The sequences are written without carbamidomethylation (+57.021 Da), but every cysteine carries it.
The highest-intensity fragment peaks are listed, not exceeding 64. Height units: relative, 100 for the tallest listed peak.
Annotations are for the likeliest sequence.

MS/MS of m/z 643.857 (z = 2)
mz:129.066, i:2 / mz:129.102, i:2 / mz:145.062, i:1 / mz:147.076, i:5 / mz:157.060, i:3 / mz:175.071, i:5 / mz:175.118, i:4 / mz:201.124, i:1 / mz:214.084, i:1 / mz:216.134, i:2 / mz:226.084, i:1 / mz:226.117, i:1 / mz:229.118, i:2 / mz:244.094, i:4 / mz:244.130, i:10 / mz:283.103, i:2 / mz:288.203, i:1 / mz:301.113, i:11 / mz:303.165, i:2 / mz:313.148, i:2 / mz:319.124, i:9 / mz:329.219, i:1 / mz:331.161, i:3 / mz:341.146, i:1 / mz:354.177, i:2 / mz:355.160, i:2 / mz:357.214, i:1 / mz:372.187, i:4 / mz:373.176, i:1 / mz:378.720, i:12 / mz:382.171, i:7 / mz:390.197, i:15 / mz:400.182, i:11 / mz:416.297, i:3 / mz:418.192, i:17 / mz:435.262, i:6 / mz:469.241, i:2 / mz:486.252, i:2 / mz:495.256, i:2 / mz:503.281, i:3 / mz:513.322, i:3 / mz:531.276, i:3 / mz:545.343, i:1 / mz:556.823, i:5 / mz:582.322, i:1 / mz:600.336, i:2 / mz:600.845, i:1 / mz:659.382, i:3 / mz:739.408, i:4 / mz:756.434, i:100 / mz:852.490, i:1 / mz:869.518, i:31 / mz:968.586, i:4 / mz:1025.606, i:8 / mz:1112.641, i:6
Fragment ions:
175.118	y1
288.203	y2
416.297	y3
545.343	y4
659.382	y5
756.434	y6
378.720	y6++
869.518	y7
435.262	y7++
968.586	y8
1025.606	y9
1112.641	y10
556.823	y10++
600.336	y11++
175.071	b2
319.124	b4
418.192	b5
531.276	b6
739.408	y6-NH3
852.490	y7-NH3
157.060	b2-H2O
244.094	b3-H2O
301.113	b4-H2O
400.182	b5-H2O
147.076	a2
390.197	a5
503.281	a6
145.062	internal SG
226.117	internal SGV-H2O
244.130	internal SGV
331.161	internal SSGV
341.146	internal PNE
354.177	internal NEK-H2O
357.214	internal SGVI
372.187	internal NEK
469.241	internal PNEK
582.322	internal PNEKI
Sequences that fit: {"SSSGVIPNEKIR": "99%"}
Formula: C54H95N17O19 | Bond coverage: 11 of 11 | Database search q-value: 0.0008 | From protein: Elongation factor G, mitochondrial (GFM1, Q96RP9) | Taxon: Homo sapiens | Specificity: one end was not made by the enzyme | Stretches of unproven order: none

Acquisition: The study's record names Homo sapiens and Mus musculus. The proteins were cleaved with trypsin. MS used: Q Exactive.